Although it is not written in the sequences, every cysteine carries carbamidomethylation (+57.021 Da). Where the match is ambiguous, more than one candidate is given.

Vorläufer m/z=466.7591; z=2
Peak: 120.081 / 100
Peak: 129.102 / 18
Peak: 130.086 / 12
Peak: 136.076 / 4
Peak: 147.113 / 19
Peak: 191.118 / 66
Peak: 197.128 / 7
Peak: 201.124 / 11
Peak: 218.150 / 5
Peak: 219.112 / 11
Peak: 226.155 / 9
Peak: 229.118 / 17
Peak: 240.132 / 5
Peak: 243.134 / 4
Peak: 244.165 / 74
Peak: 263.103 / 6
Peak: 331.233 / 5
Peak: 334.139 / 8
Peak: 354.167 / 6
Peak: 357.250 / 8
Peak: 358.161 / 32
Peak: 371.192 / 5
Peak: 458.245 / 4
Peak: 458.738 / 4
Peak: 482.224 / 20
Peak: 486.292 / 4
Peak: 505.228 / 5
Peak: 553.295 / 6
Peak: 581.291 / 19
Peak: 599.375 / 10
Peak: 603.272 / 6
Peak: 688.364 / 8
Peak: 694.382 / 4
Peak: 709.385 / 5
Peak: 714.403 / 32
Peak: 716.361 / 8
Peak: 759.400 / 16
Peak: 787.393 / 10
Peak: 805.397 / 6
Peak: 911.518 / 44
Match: AFDLEIPK (confidence 99%)
Modified residues: none; Precursor mass error: +2.3 ppm; Explained intensity: 70%; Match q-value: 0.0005; Neutral mass: 931.504 Da; Specificity: one end was not made by the enzyme; Order not shown by the fragments: A1-F2
Ions assigned: 120.081 is imm(F), 244.165 is y2, 191.118 is a2, 714.403 is y6, 358.161 is DLE internal, 147.113 is y1, 129.102 is y1-H2O, 229.118 is DL internal, 130.086 is y1-NH3, 201.124 is DL-CO internal, 219.112 is b2, 599.375 is y5, 226.155 is y2-H2O, 357.250 is y3, 334.139 is b3, 263.103 is FD internal, 505.228 is FDLE internal, 458.245 is p-NH3++, 486.292 is y4, 243.134 is LE internal

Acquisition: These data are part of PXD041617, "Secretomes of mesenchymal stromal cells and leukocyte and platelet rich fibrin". Organism(s): Homo sapiens. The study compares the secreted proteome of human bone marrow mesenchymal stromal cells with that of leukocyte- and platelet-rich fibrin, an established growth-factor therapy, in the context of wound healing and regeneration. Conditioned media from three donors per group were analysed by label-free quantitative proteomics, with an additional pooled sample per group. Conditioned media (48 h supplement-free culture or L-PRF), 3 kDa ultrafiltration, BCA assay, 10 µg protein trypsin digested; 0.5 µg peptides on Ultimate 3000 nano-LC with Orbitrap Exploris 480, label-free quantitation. Conditions of this sample: material: L-PRF conditioned medium; extract: conditioned medium, 3 kDa ultrafiltration. The peptides come from proteins digested with trypsin. How were the ions fragmented? By HCD.